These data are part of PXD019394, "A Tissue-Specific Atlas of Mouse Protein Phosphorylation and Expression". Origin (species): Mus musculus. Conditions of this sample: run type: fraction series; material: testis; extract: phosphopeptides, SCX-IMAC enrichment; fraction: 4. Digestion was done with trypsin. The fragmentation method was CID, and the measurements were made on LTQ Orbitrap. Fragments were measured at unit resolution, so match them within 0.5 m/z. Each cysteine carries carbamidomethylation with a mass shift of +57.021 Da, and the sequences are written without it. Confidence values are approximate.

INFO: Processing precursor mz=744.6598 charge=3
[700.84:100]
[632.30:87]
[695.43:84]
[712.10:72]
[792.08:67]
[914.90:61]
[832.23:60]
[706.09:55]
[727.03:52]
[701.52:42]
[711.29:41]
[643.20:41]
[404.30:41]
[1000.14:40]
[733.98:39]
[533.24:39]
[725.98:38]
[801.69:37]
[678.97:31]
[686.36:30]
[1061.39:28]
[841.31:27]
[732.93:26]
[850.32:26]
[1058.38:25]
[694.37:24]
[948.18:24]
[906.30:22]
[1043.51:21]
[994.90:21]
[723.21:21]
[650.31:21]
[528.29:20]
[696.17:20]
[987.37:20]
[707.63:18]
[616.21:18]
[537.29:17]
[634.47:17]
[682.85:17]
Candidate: ATS(ph)PKS(ph)PSAALNDSLVECPK
ID confidence: leaning, 70%
Other possibilities: AT(ph)SPKS(ph)PSAALNDSLVECPK, doubtful, 10%; AT(ph)S(ph)PKSPSAALNDSLVECPK, doubtful, 10%; ATS(ph)PKSPS(ph)AALNDSLVECPK, doubtful, 5%
Localization is not certain.
Protein match: Centrosomal protein of 55 kDa (Cep55, Q8BT07) | Location: 421-440 | Species: Mus musculus
Peak annotations (first sequence): y(3) = 404.30, y(4) = 533.24, b(11)-H3PO4^2 or a(5) = 537.29, y(5) = 632.30, b(12)^2 = 643.20, b(14)-H3PO4^2 = 695.43, b(13)^2 = 700.84, p-H3PO4^3 = 712.10, b(16)-H3PO4^2 = 801.69, y(7) = 832.23, b(16)-H2O^2 = 841.31, b(16)^2 = 850.32, b(17)^2 = 914.90, b(9) = 987.37, b(18)^2 or b(19)-H3PO4^2 = 994.90, b(19)^2 or y(9)-H2O = 1043.51, b(10) = 1058.38, y(9) = 1061.39